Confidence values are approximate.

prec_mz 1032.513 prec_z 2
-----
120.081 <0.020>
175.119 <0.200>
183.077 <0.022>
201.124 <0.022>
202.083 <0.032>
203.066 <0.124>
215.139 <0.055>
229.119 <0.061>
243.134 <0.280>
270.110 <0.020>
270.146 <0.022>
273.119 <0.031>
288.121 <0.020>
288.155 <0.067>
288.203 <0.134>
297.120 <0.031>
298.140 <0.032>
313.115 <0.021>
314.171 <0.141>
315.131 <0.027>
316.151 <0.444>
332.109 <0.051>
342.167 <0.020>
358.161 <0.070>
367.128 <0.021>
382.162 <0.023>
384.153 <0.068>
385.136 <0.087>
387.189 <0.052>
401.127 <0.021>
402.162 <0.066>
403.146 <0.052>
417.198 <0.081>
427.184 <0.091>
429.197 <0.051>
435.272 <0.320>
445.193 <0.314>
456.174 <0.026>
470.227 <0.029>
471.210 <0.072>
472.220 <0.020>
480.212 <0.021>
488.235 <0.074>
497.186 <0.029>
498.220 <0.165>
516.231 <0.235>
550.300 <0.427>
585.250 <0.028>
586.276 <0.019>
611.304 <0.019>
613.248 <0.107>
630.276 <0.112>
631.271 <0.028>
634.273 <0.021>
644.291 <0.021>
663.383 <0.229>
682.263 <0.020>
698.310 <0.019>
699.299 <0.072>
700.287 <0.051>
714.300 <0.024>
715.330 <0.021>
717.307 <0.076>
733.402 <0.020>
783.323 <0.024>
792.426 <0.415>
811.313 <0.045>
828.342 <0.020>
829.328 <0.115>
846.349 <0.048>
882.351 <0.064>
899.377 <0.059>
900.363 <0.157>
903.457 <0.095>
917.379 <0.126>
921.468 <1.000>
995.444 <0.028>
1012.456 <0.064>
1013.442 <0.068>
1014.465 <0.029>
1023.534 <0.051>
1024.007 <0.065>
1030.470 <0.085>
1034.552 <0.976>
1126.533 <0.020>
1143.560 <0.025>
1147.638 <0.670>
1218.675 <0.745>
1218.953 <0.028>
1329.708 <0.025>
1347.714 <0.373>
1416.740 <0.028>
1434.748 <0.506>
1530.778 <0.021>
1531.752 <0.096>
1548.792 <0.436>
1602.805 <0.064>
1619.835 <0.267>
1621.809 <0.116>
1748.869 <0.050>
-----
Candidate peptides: {"SDLEANVEATLQ[Deamidated]EIDFLR": 0.75, "something else": 0.25}
Peak assignments: imm F 120.08; y1 175.12; int. DL-28 201.12; b2 203.07; int. TL 215.14; int. DL 229.12; int. LE 243.13; a3 288.16; y2 288.20; int. EAN-18 297.12; b3-18 298.14; int. LEA 314.17; int. EAN 315.13; b3 316.15; int. DLE 358.16; a4 417.20; b4-18 427.18; int. DLEA 429.20; y3 435.27; b4 445.19; a5 488.24; b5-18 498.22; b5 516.23; y4 550.30; b6-17 613.25; b6 630.28; y5 663.38; y6 792.43; y7-18 903.46; y7 921.47; b10-18 1012.46; b10-17 1013.44; precursor-17^2 1024.01; b10 1030.47; y8 1034.55; b11-17 1126.53; b11 1143.56; y12-18 1416.74; y12 1434.75; y13-18 1530.78; y13 1548.79; y14-17 1602.81; y14 1619.84; y15 1748.87

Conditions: Taxon: Homo sapiens. Enzyme used for proteolysis: trypsin. Fragmentation by HCD.